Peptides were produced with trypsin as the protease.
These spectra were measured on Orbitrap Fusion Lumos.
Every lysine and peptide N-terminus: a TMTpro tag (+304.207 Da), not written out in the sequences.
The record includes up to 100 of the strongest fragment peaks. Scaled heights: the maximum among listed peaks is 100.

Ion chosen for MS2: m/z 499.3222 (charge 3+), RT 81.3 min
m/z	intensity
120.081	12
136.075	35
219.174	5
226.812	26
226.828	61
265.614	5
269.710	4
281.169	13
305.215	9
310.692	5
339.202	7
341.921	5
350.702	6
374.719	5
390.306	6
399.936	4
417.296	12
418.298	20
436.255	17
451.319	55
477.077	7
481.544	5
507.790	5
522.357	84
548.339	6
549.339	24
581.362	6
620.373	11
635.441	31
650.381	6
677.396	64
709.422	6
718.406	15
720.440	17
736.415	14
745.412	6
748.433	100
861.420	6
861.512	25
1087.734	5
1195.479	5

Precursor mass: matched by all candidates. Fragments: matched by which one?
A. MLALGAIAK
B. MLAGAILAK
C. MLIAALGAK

Answer: B

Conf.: firm, 99%
Labelled peaks: cleaved tag at 305.215 | b1 at 436.255 | y1 at 451.319 | y2 at 522.357 | b2 at 549.339 | b3 at 620.373 | y3 at 635.441 | b4 at 677.396 | a5 at 720.440 | b5 at 748.433 | b6 at 861.512